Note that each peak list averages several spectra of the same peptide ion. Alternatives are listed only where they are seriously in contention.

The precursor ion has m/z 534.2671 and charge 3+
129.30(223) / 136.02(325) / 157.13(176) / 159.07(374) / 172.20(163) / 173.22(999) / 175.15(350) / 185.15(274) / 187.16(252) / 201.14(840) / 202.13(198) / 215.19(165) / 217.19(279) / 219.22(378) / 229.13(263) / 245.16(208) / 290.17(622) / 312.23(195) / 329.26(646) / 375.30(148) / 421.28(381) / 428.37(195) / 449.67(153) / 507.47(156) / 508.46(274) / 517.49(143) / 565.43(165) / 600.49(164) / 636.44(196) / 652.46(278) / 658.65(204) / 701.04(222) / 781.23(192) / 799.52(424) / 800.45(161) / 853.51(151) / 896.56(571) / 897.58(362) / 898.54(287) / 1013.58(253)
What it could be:
  SLSNWDVFSHVPGR, very high
Theoretical neutral mass: 1599.7794 Da
Share of listed intensity explained: 48%
Bonds covered: 10 of 13
Labelled peaks: 157.13: y(1)-H2O; 159.07: imm. W; 173.22: a(2); 175.15: y(1); 201.14: b(2); 312.23: y(3)-NH3; 329.26: y(3); 428.37: y(4); 449.67: y(8)++; 507.47: y(9)++; 565.43: y(5); 600.49: y(10)++; 652.46: y(6); 701.04: y(12)++; 799.52: y(7); 800.45: y(7) isotope; 1013.58: y(9)

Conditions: Species sampled: Zea mays. Fragmentation by HCD. Fragment m/z values are accurate only to about 0.5.